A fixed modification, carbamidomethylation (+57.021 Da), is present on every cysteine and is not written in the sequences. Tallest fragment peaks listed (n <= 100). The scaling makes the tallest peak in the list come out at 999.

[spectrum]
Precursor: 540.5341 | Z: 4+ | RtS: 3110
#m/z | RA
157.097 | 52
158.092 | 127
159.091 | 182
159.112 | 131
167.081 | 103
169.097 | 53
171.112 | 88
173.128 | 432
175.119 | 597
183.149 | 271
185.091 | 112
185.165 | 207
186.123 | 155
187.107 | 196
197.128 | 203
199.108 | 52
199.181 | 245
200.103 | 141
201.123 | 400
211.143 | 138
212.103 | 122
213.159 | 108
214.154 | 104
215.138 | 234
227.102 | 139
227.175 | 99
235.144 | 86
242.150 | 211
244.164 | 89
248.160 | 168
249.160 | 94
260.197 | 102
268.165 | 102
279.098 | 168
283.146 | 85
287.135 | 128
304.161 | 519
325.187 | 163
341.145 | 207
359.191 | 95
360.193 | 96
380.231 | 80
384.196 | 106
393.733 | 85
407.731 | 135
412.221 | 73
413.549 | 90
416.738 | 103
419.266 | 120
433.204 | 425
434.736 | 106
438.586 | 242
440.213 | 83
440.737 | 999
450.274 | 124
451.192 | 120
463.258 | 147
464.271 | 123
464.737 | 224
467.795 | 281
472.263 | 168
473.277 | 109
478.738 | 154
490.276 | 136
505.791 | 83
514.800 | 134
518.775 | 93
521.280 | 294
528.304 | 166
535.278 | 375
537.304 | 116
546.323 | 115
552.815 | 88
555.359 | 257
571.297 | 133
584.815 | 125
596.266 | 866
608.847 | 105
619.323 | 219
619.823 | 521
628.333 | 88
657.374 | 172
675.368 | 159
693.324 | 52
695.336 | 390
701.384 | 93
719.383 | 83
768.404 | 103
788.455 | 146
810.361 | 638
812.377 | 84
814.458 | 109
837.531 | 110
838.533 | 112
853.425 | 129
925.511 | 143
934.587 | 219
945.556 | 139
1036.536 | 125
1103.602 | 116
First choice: ELKHPNIIQLYDVYEER - secure, 99%
Modified residues: none; Chemical formula: C98H151N25O30; Calculated monoisotopic mass: 2158.1059 Da; Precursor error: +0.7 ppm; Bond coverage: 10 of 16; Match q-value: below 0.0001; Taxon: Phaeodactylum tricornutum; Order not shown by the fragments: E1-N6, L10-Y11
Peaks accounted for: y1-NH3 (158.092); y1 (175.119); a2 (215.138); y2-NH3 (287.135); y2 (304.161); int PNI (325.187); b6++ (360.193); b7-H2O++ (407.731); b7++ (416.738); y3 (433.204); b8-H2O++ (464.271); b8++ (473.277); b4-H2O (490.276); b9-H2O++ (528.304); b9++ (537.304); y4 (596.266); b15+++ (619.323); y5 (695.336); b6 (719.383); y6 (810.361); b7-H2O (814.458); b8 (945.556)

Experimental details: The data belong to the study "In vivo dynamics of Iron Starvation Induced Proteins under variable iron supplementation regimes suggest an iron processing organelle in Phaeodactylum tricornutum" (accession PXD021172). Source species: Phaeodactylum tricornutum. Protein digestion was performed with trypsin. Spectra from Q Exactive Plus.